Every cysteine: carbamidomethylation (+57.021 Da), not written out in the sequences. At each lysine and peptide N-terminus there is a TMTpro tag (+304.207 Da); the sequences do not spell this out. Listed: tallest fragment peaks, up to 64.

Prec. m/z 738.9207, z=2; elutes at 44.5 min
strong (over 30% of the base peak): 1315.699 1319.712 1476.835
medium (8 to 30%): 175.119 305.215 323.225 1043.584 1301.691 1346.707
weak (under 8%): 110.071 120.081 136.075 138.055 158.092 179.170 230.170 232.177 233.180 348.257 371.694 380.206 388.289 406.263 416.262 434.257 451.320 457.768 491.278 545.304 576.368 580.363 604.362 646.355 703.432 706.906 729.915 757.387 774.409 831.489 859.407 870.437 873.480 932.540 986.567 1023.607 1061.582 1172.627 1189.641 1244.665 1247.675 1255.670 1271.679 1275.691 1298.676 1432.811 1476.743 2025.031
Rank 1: EGIVQTEQIR
Confidence: confident, 99%
Modifications: only the fixed ones
Chemical formula: C57[13C]7H110N16[15N]2O21
Calculated monoisotopic mass: 1475.8268 Da
Mass error: +0.0 ppm
Matched intensity: 42%
Bonds covered: 9 of 9
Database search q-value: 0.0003
Organism: Rattus norvegicus
Residues the ladder does not order: none
Peak identities:
y1-NH3	158.092
y1	175.119
tag ion	305.215
a1	406.263
y3	416.262
b1	434.257
b2	491.278
y4	545.304
a3	576.368
b3	604.362
y5	646.355
b4	703.432
parent-H2O²⁺	729.915
y6-NH3	757.387
y6	774.409
b5	831.489
y7	873.480
b6	932.540
y8	986.567
y9	1043.584
b7	1061.582
b8	1189.641
parent	1476.835

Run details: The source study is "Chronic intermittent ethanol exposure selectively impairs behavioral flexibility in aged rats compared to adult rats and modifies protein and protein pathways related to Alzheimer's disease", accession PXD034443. Organism: Rattus norvegicus. The sample: material: hippocampus; time: aged (70 weeks old at start); tmt mix: ethanol gavage and water gavage rats; fraction: 15. Proteolysis was carried out with trypsin. The instrument used was Q Exactive HF.